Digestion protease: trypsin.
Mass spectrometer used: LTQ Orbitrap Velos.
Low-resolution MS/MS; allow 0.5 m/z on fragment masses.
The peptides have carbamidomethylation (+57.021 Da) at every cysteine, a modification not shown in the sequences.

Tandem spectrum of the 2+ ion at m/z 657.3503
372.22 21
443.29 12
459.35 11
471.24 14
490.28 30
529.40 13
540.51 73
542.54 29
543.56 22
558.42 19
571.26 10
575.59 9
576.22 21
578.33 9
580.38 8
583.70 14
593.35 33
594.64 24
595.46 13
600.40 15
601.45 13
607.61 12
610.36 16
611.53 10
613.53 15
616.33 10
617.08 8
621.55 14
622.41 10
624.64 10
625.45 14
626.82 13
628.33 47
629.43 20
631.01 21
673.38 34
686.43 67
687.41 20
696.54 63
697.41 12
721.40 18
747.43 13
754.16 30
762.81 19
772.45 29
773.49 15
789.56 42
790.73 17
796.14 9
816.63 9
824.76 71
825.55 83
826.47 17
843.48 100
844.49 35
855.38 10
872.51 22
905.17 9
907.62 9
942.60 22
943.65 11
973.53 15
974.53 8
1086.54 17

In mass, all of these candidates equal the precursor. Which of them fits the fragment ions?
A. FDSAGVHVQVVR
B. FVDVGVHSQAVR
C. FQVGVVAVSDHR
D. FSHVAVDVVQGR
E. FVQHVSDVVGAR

Final answer: D, FSHVAVDVVQGR.

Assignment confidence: high
Fragment matches: y4+ 459.35, y5+ 558.42, y6+ 673.38, y7+ 772.45, y8+ 843.48, y9+ 942.60, y10++ 540.51, b3+ 372.22, b4+ 471.24, a4+ 443.29, y7+ isotope 773.49, y8+ isotope 844.49, y9+ isotope 943.65